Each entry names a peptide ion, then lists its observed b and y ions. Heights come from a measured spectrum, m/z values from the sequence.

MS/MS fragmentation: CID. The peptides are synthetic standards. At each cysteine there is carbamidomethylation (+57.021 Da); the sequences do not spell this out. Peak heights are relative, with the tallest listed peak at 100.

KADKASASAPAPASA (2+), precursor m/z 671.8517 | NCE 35
-----
mass:200.139; relInt:2; label:b(2)
mass:248.124; relInt:5; label:y(3)
mass:315.166; relInt:4; label:b(3)
mass:336.687; relInt:5; label:b(7)++
mass:345.177; relInt:59; label:y(4)
mass:380.203; relInt:2; label:b(8)++
mass:415.722; relInt:2; label:b(9)++
mass:416.214; relInt:42; label:y(5)
mass:443.261; relInt:5; label:b(4)
mass:464.248; relInt:5; label:b(10)++
mass:499.767; relInt:9; label:b(11)++
mass:513.267; relInt:59; label:y(6)
mass:514.298; relInt:18; label:b(5)
mass:548.293; relInt:20; label:b(12)++
mass:572.286; relInt:2; label:y(13)++
mass:584.304; relInt:88; label:y(7)
mass:601.330; relInt:18; label:b(6)
mass:607.804; relInt:9; label:y(14)++
mass:627.328; relInt:63; label:b(14)++
mass:742.373; relInt:7; label:y(9)
mass:759.400; relInt:54; label:b(8)
mass:829.405; relInt:6; label:y(10)
mass:830.437; relInt:66; label:b(9)
mass:900.442; relInt:3; label:y(11)
mass:927.489; relInt:73; label:b(10)
mass:998.527; relInt:100; label:b(11)
mass:1028.537; relInt:5; label:y(12)
mass:1095.579; relInt:12; label:b(12)
mass:1143.564; relInt:15; label:y(13)
mass:1166.616; relInt:1; label:b(13)
mass:1214.601; relInt:6; label:y(14)
-----

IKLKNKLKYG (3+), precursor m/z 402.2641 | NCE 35
-----
mass:239.103; relInt:4; label:y(2)
mass:242.186; relInt:7; label:b(2)
mass:304.692; relInt:1; label:y(5)++
mass:355.270; relInt:1; label:b(3)
mass:361.713; relInt:4; label:y(6)++
mass:363.255; relInt:4; label:b(6)++
mass:367.198; relInt:2; label:y(3)
mass:425.761; relInt:5; label:y(7)++
mass:480.282; relInt:5; label:y(4)
mass:482.303; relInt:100; label:y(8)++
mass:483.845; relInt:6; label:b(8)++
mass:546.350; relInt:31; label:y(9)++
mass:597.408; relInt:1; label:b(5)
mass:608.377; relInt:1; label:y(5)
mass:722.420; relInt:4; label:y(6)
mass:725.503; relInt:2; label:b(6)
-----

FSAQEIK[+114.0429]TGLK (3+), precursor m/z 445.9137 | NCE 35
-----
mass:130.602; relInt:2; label:y(2)++
mass:147.113; relInt:8; label:y(1)
mass:159.113; relInt:3; label:y(3)++
mass:235.108; relInt:27; label:b(2)
mass:260.197; relInt:7; label:y(2)
mass:306.145; relInt:1; label:b(3)
mass:317.218; relInt:15; label:y(3)
mass:330.706; relInt:24; label:y(5)++
mass:387.248; relInt:31; label:y(6)++
mass:418.266; relInt:74; label:y(4)
mass:434.203; relInt:74; label:b(4)
mass:451.769; relInt:3; label:y(7)++
mass:459.738; relInt:2; label:b(7)++
mass:510.261; relInt:2; label:b(8)++
mass:515.798; relInt:9; label:y(8)++
mass:538.772; relInt:5; label:b(9)++
mass:551.317; relInt:100; label:y(9)++
mass:563.246; relInt:28; label:b(5)
mass:594.833; relInt:79; label:y(10)++
mass:595.314; relInt:68; label:b(10)++
mass:660.404; relInt:50; label:y(5)
mass:676.330; relInt:13; label:b(6)
mass:773.488; relInt:7; label:y(6)
mass:902.531; relInt:8; label:y(7)
-----

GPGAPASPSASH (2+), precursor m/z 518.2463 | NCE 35
-----
mass:155.081; relInt:2; label:b(2)
mass:212.103; relInt:5; label:b(3)
mass:283.140; relInt:38; label:b(4)
mass:377.180; relInt:9; label:y(8)++
mass:380.193; relInt:1; label:b(5)
mass:412.698; relInt:1; label:y(9)++
mass:451.230; relInt:3; label:b(6)
mass:489.736; relInt:1; label:y(11)++
mass:498.231; relInt:7; label:y(5)
mass:538.262; relInt:2; label:b(7)
mass:585.263; relInt:4; label:y(6)
mass:656.300; relInt:3; label:y(7)
mass:753.353; relInt:100; label:y(8)
mass:824.390; relInt:1; label:y(9)
mass:880.416; relInt:1; label:b(11)
mass:881.411; relInt:3; label:y(10)
-----

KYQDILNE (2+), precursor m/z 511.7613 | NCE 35
-----
mass:148.060; relInt:5; label:y(1)
mass:262.103; relInt:50; label:y(2)
mass:292.166; relInt:3; label:b(2)
mass:375.187; relInt:40; label:y(3)
mass:381.213; relInt:7; label:b(6)++
mass:420.224; relInt:23; label:b(3)
mass:438.235; relInt:8; label:b(7)++
mass:488.271; relInt:6; label:y(4)
mass:535.251; relInt:7; label:b(4)
mass:603.298; relInt:17; label:y(5)
mass:648.335; relInt:69; label:b(5)
mass:731.357; relInt:2; label:y(6)
mass:761.419; relInt:100; label:b(6)
mass:875.462; relInt:42; label:b(7)
-----

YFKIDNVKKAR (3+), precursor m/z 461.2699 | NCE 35
-----
mass:175.119; relInt:3; label:y(1)
mass:246.156; relInt:2; label:y(2)
mass:251.677; relInt:2; label:y(4)++
mass:301.211; relInt:2; label:y(5)++
mass:311.139; relInt:4; label:b(2)
mass:358.232; relInt:16; label:y(6)++
mass:374.251; relInt:8; label:y(3)
mass:391.198; relInt:2; label:b(6)++
mass:415.746; relInt:9; label:y(7)++
mass:439.234; relInt:20; label:b(3)
mass:440.732; relInt:5; label:b(7)++
mass:472.288; relInt:16; label:y(8)++
mass:502.346; relInt:8; label:y(4)
mass:536.335; relInt:100; label:y(9)++
mass:552.318; relInt:1; label:b(4)
mass:601.414; relInt:1; label:y(5)
mass:604.345; relInt:2; label:b(10)++
mass:609.870; relInt:1; label:y(10)++
mass:667.345; relInt:4; label:b(5)
mass:715.457; relInt:2; label:y(6)
mass:781.388; relInt:1; label:b(6)
mass:830.484; relInt:2; label:y(7)
mass:880.456; relInt:2; label:b(7)
-----

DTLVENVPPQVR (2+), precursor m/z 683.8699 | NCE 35
-----
mass:274.187; relInt:1; label:y(2)
mass:330.166; relInt:3; label:b(3)
mass:429.234; relInt:5; label:b(4)
mass:499.299; relInt:5; label:y(4)
mass:519.291; relInt:4; label:y(9)++
mass:558.277; relInt:3; label:b(5)
mass:575.833; relInt:3; label:y(10)++
mass:596.352; relInt:100; label:y(5)
mass:626.356; relInt:2; label:y(11)++
mass:672.320; relInt:3; label:b(6)
mass:695.420; relInt:4; label:y(6)
mass:771.388; relInt:54; label:b(7)
mass:809.463; relInt:6; label:y(7)
mass:868.441; relInt:2; label:b(8)
mass:938.505; relInt:12; label:y(8)
mass:1037.574; relInt:5; label:y(9)
mass:1093.552; relInt:2; label:b(10)
mass:1192.621; relInt:2; label:b(11)
-----

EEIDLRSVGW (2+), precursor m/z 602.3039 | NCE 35
-----
mass:205.097; relInt:25; label:y(1)
mass:259.092; relInt:11; label:b(2)
mass:262.119; relInt:100; label:y(2)
mass:361.187; relInt:6; label:y(3)
mass:372.177; relInt:4; label:b(3)
mass:416.719; relInt:3; label:y(7)++
mass:448.219; relInt:18; label:y(4)
mass:473.261; relInt:16; label:y(8)++
mass:487.203; relInt:6; label:b(4)
mass:500.259; relInt:4; label:b(9)++
mass:537.783; relInt:1; label:y(9)++
mass:717.404; relInt:27; label:y(6)
mass:756.389; relInt:10; label:b(6)
mass:832.431; relInt:47; label:y(7)
mass:843.421; relInt:5; label:b(7)
mass:942.489; relInt:44; label:b(8)
mass:945.515; relInt:25; label:y(8)
mass:999.511; relInt:18; label:b(9)
-----

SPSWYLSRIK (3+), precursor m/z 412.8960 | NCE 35
-----
mass:185.092; relInt:13; label:b(2)
mass:308.711; relInt:2; label:y(5)++
mass:390.242; relInt:6; label:y(6)++
mass:483.282; relInt:8; label:y(7)++
mass:489.246; relInt:1; label:b(8)++
mass:503.330; relInt:8; label:y(4)
mass:526.798; relInt:100; label:y(8)++
mass:575.324; relInt:16; label:y(9)++
mass:616.414; relInt:3; label:y(5)
mass:621.267; relInt:2; label:b(5)
mass:779.477; relInt:2; label:y(6)
-----